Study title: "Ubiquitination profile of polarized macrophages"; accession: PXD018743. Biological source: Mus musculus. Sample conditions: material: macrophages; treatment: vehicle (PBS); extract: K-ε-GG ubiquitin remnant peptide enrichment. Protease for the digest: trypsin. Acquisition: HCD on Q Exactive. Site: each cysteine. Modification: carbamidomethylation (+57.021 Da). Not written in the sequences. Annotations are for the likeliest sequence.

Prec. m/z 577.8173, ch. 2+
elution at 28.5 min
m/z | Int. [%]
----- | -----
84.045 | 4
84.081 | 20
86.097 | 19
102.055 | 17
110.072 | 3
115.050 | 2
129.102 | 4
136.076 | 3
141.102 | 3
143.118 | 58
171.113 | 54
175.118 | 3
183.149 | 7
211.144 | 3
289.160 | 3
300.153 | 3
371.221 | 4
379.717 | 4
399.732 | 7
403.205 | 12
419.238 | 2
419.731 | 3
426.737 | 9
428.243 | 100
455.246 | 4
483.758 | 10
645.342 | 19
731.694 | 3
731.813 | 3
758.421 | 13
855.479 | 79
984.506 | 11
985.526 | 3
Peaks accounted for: 175.118 [y1 +R]; 289.160 [y2 +N]; 403.205 [y3 +N]; 645.342 [y4 +K(+114.04)]; 758.421 [y5 +L]; 379.717 [y5^2]; 855.479 [y6 +P]; 428.243 [y6^2]; 171.113 [b2 +GL]; 300.153 [b3 +E]; 419.731 [y6-17^2]; 483.758 [y7-18^2]; 143.118 [a2]; 183.149 [internal-PL-28]; 211.144 [internal-PL]; 84.045 [E-18 immonium]; 86.097 [L/I immonium]; 102.055 [E immonium]
Assignment: GLEPLK(+114.04)NNR [0.99]
Modifications: a diglycine remnant of ubiquitin on K6; Molecular formula: C48H83N17O16; Theoretical neutral mass: 1153.6204 Da; Error: -0.3 ppm; Backbone bonds with an ion: 7 of 8; Protein match: Glutamate--cysteine ligase catalytic subunit (Gclc, P97494); Protein positions: 313-321; Precursor neutral mass: 1153.620 Da; Residues whose order the peaks leave open: G1-L2